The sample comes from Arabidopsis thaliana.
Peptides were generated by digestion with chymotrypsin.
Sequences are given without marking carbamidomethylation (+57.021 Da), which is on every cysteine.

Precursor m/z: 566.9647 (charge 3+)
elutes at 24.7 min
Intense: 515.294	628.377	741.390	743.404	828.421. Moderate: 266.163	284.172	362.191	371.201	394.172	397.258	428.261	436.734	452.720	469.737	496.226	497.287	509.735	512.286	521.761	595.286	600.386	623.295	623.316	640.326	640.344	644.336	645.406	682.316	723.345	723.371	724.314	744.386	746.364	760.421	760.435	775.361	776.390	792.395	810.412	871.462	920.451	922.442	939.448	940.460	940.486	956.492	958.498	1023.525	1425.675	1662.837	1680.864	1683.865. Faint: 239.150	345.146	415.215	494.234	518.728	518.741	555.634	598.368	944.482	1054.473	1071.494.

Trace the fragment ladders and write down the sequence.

Neutral precursor mass: 1697.872 Da, from m/z 566.9647 at charge 3+.

Here is the y series, read from the C-terminus and starting from water plus a proton (19.018):
y2 284.172: +265.154 = perhaps H + K (order unknown)
y3 397.258: +113.086 = L/I
y4 512.286: +115.028 = D
y5 640.344: +128.058 = Q
y6 741.390: +101.046 = T
y7 828.421: +87.031 = S
y8 956.492: +128.071 = Q
The last y ion falls 742.39 short of MH+, which corresponds to an unassigned stretch

For the b series, read from the N-terminus and start from a proton (1.007):
b? 428.261: +427.254 = an unassigned stretch
b? 515.294: +87.033 = S
b? 628.377: +113.083 = L/I
b? 743.404: +115.027 = D
b? 871.462: +128.058 = Q
b? 958.498: +87.036 = S

These steps get as far as (427.254 Da)SLDQSTQDL(265.154 Da), leaving the gaps open. L = Leu or Ile.

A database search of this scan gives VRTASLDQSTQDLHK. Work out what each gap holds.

- VRTA: calculated 427.254, observed 427.254
- HK: calculated 265.154, observed 265.154
Whole peptide: calculated 1697.870 Da, measured 1697.872.

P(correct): 99%
Assigned peaks: 239.150 (b2-17), 266.163 (y2-18), 284.172 (y2), 362.191 (y6-18(2+)), 371.201 (y6(2+)), 397.258 (y3), 428.261 (b4), 469.737 (y8-18(2+)), 494.234 (internal-QDLH), 497.287 (b5-18), 512.286 (y4), 515.294 (b5), 521.761 (b10-17(2+)), 600.386 (a6), 623.316 (y5-17), 628.377 (b6), 640.344 (y5), 723.371 (y6-18), 741.390 (y6), 743.404 (b7), 810.412 (y7-18), 828.421 (y7), 871.462 (b8), 939.448 (y8-17), 940.486 (b9-18), 956.492 (y8), 958.498 (b9), 1054.473 (y9-17), 1071.494 (y9)